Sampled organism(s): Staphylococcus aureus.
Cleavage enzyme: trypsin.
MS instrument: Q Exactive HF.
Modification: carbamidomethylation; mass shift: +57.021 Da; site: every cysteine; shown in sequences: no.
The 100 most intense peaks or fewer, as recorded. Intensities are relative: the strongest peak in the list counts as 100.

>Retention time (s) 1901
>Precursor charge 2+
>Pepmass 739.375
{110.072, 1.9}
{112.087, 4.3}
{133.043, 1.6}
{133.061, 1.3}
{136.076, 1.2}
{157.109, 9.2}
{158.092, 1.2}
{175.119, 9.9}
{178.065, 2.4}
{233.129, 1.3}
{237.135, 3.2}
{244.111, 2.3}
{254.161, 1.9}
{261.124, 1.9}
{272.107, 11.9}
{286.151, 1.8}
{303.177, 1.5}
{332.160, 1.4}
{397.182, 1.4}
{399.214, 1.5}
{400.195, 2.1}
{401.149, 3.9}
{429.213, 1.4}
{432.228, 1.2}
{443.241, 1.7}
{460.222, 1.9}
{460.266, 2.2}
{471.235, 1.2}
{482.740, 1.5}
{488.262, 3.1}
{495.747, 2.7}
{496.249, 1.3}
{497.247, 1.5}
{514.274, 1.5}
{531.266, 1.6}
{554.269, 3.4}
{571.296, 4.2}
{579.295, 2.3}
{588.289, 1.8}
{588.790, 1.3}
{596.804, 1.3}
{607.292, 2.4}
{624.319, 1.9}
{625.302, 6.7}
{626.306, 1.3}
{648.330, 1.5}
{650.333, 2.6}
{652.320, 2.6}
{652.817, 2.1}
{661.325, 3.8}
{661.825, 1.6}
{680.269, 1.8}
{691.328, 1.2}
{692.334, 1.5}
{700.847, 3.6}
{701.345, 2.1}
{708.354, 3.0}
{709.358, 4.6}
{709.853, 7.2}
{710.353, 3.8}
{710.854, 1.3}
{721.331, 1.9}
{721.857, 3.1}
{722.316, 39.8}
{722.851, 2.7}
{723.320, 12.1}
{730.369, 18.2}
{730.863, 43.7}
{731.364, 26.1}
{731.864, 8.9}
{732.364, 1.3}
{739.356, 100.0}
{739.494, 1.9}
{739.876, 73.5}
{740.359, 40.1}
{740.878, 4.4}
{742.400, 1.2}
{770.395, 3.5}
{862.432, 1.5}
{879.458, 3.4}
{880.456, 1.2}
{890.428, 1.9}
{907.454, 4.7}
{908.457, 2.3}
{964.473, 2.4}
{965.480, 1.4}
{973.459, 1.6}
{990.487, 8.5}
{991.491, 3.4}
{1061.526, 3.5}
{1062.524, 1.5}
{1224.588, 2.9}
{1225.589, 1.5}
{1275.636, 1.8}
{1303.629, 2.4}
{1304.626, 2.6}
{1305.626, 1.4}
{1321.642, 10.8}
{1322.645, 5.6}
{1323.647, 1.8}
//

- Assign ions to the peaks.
  175.119 → y1
303.177 → y2
514.274 → y4
571.296 → y5
708.354 → y6
990.487 → y9
495.747 → y9 2+
1224.588 → y11
1321.642 → y12
661.325 → y12 2+
254.161 → b2
488.262 → b4
770.395 → b7
907.454 → b8
964.473 → b9
482.740 → b9 2+
1061.526 → b10
531.266 → b10 2+
588.289 → b11 2+
1303.629 → b12
652.320 → b12 2+
157.109 → y1-H2O
158.092 → y1-NH3
286.151 → y2-NH3
497.247 → y4-NH3
554.269 → y5-NH3
691.328 → y6-NH3
973.459 → y9-NH3
1304.626 → y12-NH3
237.135 → b2-NH3
399.214 → b3-H2O
400.195 → b3-NH3
471.235 → b4-NH3
624.319 → b6-H2O
890.428 → b8-NH3
460.266 → a4
742.400 → a7
879.458 → a8
1275.636 → a12
730.369 → parent-H2O 2+
730.863 → parent-NH3 2+
233.129 → int PY-CO
261.124 → int PY
332.160 → int PYA
397.182 → int GPNQ
429.213 → int PYAP
110.072 → immonium H
112.087 → immonium R-NH3
136.076 → immonium Y
496.249 → y9 2+ isotope
588.790 → b11 2+ isotope
652.817 → b12 2+ isotope
661.825 → y12 2+ isotope
731.364 → parent-NH3 2+ isotope
731.864 → parent-NH3 2+ 2nd isotope
732.364 → parent-NH3 2+ 3rd isotope
880.456 → a8 isotope
908.457 → b8 isotope
965.480 → b9 isotope
991.491 → y9 isotope
1062.524 → b10 isotope
1225.589 → y11 isotope
1305.626 → y12-NH3 isotope
1322.645 → y12 isotope
1323.647 → y12 2nd isotope

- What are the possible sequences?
  RPYAPGQHGPNQR
Assignment confidence: firm, 99%
Alternatives: none

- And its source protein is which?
  Small ribosomal subunit protein uS4 (rpsD, P66562), residues 29 to 41.

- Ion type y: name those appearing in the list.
  y1, y2, y4, y5, y6, y9, y11 and y12.